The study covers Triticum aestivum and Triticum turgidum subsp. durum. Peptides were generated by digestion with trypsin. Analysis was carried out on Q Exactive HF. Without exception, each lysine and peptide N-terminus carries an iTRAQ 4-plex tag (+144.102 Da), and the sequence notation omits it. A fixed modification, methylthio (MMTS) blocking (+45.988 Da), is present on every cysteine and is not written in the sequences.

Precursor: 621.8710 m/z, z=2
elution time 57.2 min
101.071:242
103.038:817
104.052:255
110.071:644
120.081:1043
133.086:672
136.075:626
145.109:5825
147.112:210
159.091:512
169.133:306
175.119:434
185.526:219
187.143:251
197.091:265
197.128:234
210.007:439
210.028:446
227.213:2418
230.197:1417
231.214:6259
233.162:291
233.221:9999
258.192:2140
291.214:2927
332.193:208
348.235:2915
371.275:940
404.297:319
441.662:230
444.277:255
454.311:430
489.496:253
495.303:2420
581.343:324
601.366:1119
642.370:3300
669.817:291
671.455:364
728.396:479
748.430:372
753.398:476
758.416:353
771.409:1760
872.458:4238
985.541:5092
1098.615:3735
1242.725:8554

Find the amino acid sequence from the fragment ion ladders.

Converting the precursor at m/z 621.8710 (2+) to neutral mass gives 1241.727 Da.

Reading from the C-terminal end, the y series starts at water plus a proton (19.018):
y1 291.214: +272.196 = K(+144.10)
y2 348.235: +57.021 = G
y3 495.303: +147.068 = F
y4 642.370: +147.067 = F
y5 771.409: +129.039 = E
y6 872.458: +101.049 = T
y7 985.541: +113.083 = L/I
Remainder from the last y ion to MH+: 257.19 = L/I with the terminal +144.10

The b-ion series, read from the N-terminus, with a start of 1.007 (one proton):
b1 258.192: +257.185 = L/I with the terminal +144.10
b2 371.275: +113.083 = L/I
b4 601.366: +230.091 = a mass that would fit E + T, or M + V
b5 748.430: +147.064 = F
Last b -> MH+ - H2O (whole peptide): 476.29 = residues not identified by this step

IITEFFGK matches; calculated mass 1241.726 Da. The masses do not tell L from I, so that choice is not read from the ladders.

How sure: 0.99
Peaks accounted for: 120.08 is imm(F), 145.11 is intact tag, 230.20 is a(1), 258.19 is b(1), 291.21 is y(1), 348.24 is y(2), 371.28 is b(2), 454.31 is b(3)-H2O, 495.30 is y(3), 601.37 is b(4), 642.37 is y(4), 748.43 is b(5), 753.40 is y(5)-H2O, 771.41 is y(5), 872.46 is y(6), 985.54 is y(7), 1242.73 is p